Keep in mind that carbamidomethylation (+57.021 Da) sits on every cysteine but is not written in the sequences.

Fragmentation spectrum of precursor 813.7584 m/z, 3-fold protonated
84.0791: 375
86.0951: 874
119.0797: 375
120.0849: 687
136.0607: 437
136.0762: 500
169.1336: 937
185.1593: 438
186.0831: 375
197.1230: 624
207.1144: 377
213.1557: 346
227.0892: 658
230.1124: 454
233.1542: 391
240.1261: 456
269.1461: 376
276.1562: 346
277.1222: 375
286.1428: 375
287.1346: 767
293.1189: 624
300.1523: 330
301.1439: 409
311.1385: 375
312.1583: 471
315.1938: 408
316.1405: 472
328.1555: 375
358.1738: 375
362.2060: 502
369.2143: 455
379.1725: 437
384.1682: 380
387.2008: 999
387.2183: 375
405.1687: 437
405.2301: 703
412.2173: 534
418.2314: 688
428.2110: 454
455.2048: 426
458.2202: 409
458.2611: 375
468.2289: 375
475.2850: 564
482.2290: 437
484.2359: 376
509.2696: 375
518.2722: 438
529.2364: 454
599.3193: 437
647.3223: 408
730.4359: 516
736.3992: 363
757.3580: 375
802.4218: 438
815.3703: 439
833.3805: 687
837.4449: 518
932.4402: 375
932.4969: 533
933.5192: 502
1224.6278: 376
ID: TQGAAAFEGVVIAYEPVW(+3.99)AIGTGK
Chance of being right: 0.40
Precursor neutral mass: 2438.253 Da
Interpreted peaks:
86.0951 Imm-L/I
136.0762 Imm-Y
230.1124 b2
287.1346 b3
358.1738 b4
362.2060 y4
387.2008 PVW(+3.99) internal
418.2314 y8^2
458.2611 y5-NH3
475.2850 y5
482.2290 b6-H2O
647.3223 b7
736.3992 y7
815.3703 b9-H2O
833.3805 b9
932.4402 b10
1224.6278 y11

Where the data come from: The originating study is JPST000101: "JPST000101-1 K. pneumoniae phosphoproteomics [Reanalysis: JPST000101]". Species sampled: Klebsiella pneumoniae. Phosphoproteomics of bacteria using a phosphopeptide enrichment protocol designed to identify over 1000 phosphopeptides from a single bacterial sample, used to define serine/threonine phosphorylation motifs. Recorded for this sample: extract: phosphopeptide enrichment. Protease for the digest: trypsin. Spectrometer: TripleTOF 5600.